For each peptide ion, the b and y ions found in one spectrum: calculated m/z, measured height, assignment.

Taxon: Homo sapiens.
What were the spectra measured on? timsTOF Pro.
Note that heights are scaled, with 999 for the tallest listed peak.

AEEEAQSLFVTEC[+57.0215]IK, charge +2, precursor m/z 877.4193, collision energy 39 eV
260.197 : 388 y2+
330.130 : 560 b3+
420.228 : 680 y3+
459.172 : 680 b4+
530.209 : 319 b5+
549.270 : 396 y4+
650.318 : 491 y5+
658.268 : 999 b6+
745.300 : 103 b7+
749.386 : 362 y6+
858.384 : 207 b8+
896.455 : 336 y7+
1005.452 : 181 b9+
1009.539 : 276 y8+
1096.571 : 379 y9+
1104.521 : 431 b10+
1224.629 : 456 y10+

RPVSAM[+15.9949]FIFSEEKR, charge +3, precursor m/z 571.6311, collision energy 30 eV
303.214 : 361 y2+
329.671 : 279 b6++
353.230 : 155 b3+
403.205 : 250 b7++
432.257 : 92 y3+
440.262 : 146 b4+
454.745 : 190 y7++
511.299 : 276 b5+
528.280 : 165 y8++
561.299 : 587 y4+
576.797 : 127 b10++
641.318 : 114 b11++
648.331 : 431 y5+
658.334 : 406 b6+
730.366 : 174 y12++
795.400 : 999 y6+
805.403 : 422 b7+
908.484 : 32 y7+
918.487 : 298 b8+
1055.552 : 187 y8+

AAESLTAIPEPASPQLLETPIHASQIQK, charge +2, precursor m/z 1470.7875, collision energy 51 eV
573.288 : 603 b6+
644.325 : 698 b7+
674.383 : 388 y6+
757.409 : 999 b8+
811.442 : 413 y7+
983.504 : 301 b10+
1021.579 : 301 y9+
1122.627 : 344 y10+
1251.669 : 233 y11+

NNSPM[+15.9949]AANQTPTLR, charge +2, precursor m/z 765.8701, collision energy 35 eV
229.093 : 720 b2+
288.203 : 149 y2+
316.125 : 149 b3+
389.251 : 366 y3+
486.303 : 782 y4+
560.213 : 279 b5+
587.351 : 999 y5+
631.250 : 366 b6+
702.288 : 850 b7+
715.410 : 658 y6+
816.331 : 254 b8+
829.453 : 292 y7+
900.490 : 608 y8+
944.389 : 242 b9+
971.527 : 285 y9+
1045.437 : 236 b10+
1118.562 : 62 y10+
1215.615 : 348 y11+
1302.647 : 279 y12+

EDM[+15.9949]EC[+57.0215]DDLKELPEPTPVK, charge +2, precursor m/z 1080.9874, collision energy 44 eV
343.234 : 999 y3+
444.282 : 964 y4+
541.334 : 879 y5+
681.185 : 379 b5+
767.430 : 500 y7+
880.514 : 947 y8+
911.239 : 758 b7+
1024.323 : 431 b8+
1250.735 : 689 y11+
1365.762 : 431 y12+

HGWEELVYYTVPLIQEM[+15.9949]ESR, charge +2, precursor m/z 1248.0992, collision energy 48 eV
510.210 : 999 b4+
752.336 : 808 b6+
795.330 : 659 y6+
851.405 : 999 b7+
1014.468 : 255 b8+
1118.551 : 468 y9+
1177.531 : 914 b9+
1217.620 : 638 y10+

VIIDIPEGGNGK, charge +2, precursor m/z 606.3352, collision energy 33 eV
432.220 : 824 y5+
561.263 : 999 y6+
651.408 : 724 b6+
658.315 : 412 y7+
771.400 : 812 y8+
780.450 : 624 b7+
837.472 : 549 b8+
894.493 : 537 b9+
999.511 : 325 y10+
1112.595 : 487 y11+

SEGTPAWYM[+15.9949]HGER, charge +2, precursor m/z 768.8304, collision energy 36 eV
217.082 : 765 b2+
361.183 : 439 y3+
375.151 : 541 b4+
498.242 : 654 y4+
645.277 : 691 y5+
729.320 : 514 b7+
808.341 : 551 y6+
892.384 : 93 b8+
994.420 : 504 y7+
1065.457 : 93 y8+
1162.510 : 999 y9+
1176.478 : 271 b10+

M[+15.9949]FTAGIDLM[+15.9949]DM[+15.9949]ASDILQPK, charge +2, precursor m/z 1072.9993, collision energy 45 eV
244.166 : 999 y2+
295.111 : 592 b2+
372.224 : 785 y3+
396.159 : 992 b3+
467.196 : 492 b4+
485.308 : 535 y4+
524.217 : 293 b5+
598.392 : 442 y5+
637.301 : 714 b6+
752.328 : 200 b7+
800.451 : 549 y7+
865.412 : 221 b8+
871.488 : 307 y8+
1012.448 : 185 b9+
1018.524 : 207 y9+
1133.551 : 300 y10+
1274.510 : 178 b11+
1280.586 : 278 y11+
1393.670 : 78 y12+
1508.697 : 143 y13+
1660.690 : 143 b15+

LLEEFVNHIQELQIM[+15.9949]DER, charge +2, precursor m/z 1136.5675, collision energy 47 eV
304.162 : 782 y2+
566.224 : 145 y4+
632.329 : 999 b5+
679.308 : 579 y5+
731.397 : 767 b6+
807.367 : 188 y6+
920.451 : 782 y7+
982.499 : 753 b8+
1049.493 : 840 y8+
1095.583 : 507 b9+
1177.552 : 159 y9+
1290.636 : 695 y10+
1427.695 : 550 y11+